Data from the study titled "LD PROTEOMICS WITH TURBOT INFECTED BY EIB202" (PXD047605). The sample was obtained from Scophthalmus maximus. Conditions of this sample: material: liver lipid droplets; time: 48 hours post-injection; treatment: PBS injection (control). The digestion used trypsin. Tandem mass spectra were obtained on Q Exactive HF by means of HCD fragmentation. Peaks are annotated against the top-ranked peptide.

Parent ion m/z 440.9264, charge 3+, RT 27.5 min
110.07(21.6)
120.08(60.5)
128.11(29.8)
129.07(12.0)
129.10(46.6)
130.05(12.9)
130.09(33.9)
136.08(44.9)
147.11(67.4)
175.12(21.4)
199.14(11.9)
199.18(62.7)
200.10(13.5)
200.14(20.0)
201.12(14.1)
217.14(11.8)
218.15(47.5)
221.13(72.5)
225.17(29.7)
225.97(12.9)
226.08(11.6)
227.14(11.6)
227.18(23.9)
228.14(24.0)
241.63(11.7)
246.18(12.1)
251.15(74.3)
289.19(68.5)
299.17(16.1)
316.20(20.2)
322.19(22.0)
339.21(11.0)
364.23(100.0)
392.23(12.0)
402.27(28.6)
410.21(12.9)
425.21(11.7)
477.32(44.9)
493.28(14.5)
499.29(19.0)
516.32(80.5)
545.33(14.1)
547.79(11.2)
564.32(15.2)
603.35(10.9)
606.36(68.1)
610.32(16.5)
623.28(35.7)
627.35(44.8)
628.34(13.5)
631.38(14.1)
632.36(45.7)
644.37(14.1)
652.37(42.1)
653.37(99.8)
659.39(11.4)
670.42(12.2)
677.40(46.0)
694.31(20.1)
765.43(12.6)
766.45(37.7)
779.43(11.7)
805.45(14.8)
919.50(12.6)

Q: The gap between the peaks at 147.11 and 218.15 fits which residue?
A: Gap 71.04: alanine (A), residue mass 71.04.

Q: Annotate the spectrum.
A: y1 (147.11), y2 (218.15), y3 (289.19), y4 (402.27), y5 (516.32), y6 (644.37), b2 (251.15), b3 (364.23), b4 (477.32), b5 (606.36), b6 (677.40), b6^2 (339.21), b7 (805.45), b8 (919.50), y1-18 (129.10), y1-17 (130.09), y2-18 (200.14), y2-17 (201.12), y5-17 (499.29), y6-17 (627.35), b6-18 (659.39), internal-LL-28 (199.18), internal-AQ (200.10), internal-LL (227.18), internal-NL (228.14), internal-NLA (299.17), internal-HLLE (493.28), immonium H (110.07)

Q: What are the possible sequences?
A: IHLLEAQNLAAK
ID confidence: 99%
Alternative assignments: none

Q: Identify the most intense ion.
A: The ion observed at m/z 364.23 is b3. It represents the first 3 residues (IHL), charge 1+.

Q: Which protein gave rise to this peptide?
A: Extended synaptotagmin-1-like (esyt1b, A0A8D3CCH3), residues 323 to 334; number of other genes with the same peptide: 2.

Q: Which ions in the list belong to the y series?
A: y1, y2, y3, y4, y5 and y6.